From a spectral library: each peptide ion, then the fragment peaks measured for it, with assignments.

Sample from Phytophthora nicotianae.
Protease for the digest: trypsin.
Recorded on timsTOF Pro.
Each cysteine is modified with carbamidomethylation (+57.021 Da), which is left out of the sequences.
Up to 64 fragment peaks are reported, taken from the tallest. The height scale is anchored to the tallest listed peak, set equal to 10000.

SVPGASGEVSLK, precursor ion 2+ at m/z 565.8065
1138.990; 137 / 1025.474; 155 / 1024.471; 150 / 944.508; 10000 y10 / 916.510; 211 / 847.452; 1293 y9 / 844.382; 103 / 803.436; 141
790.446; 649 y8 / 770.415; 124 / 719.390; 896 y7 / 654.351; 141 / 632.358; 106 y6 / 577.328; 140 / 575.334; 145 y5 / 499.217; 150 internal-PGASGE
497.185; 118 / 473.761; 211 / 463.747; 164 y10-H2O^2
P(correct): 99%

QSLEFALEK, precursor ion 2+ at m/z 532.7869
1875.025; 104 / 1873.217; 115 / 1233.645; 125 / 1175.540; 591 / 1064.576; 1290 prec / 1047.542; 111 / 1046.558; 10000 / 1030.530; 277
1028.546; 702 / 966.493; 206 / 946.492; 125 / 936.510; 2128 y8 / 918.502; 275 y8-H2O / 900.446; 784 b8-H2O / 881.406; 528 / 872.449; 254
866.505; 836 / 849.572; 107 / 849.479; 3030 y7 / 832.478; 107 / 821.398; 180 / 813.507; 114 / 789.427; 149 b7 / 771.405; 862 b7-H2O
765.449; 419 / 743.401; 235 / 736.391; 5356 y6 / 718.385; 1373 y6-H2O / 702.379; 136 / 697.319; 113 / 676.324; 248 / 662.324; 134
659.313; 507 b6-NH3 / 658.323; 2087 b6-H2O / 640.308; 153 / 627.334; 126 / 623.313; 251 / 607.349; 5752 y5 / 590.314; 114 y5-NH3 / 589.327; 308
587.290; 291 b5-H2O / 565.341; 165 / 559.288; 192 / 549.362; 109 / 548.277; 211 / 542.270; 173 / 512.282; 125 / 505.774; 115
502.276; 165 / 488.796; 162 / 460.280; 1769 y4 / 458.225; 210 b4 / 442.215; 362 / 440.217; 356 b4-H2O / 433.229; 107 / 416.236; 213 y7-H2O^2
389.243; 856 y3 / 329.194; 141 / 294.146; 246 / 276.158; 639 y2 / 258.154; 213
P(correct): 99%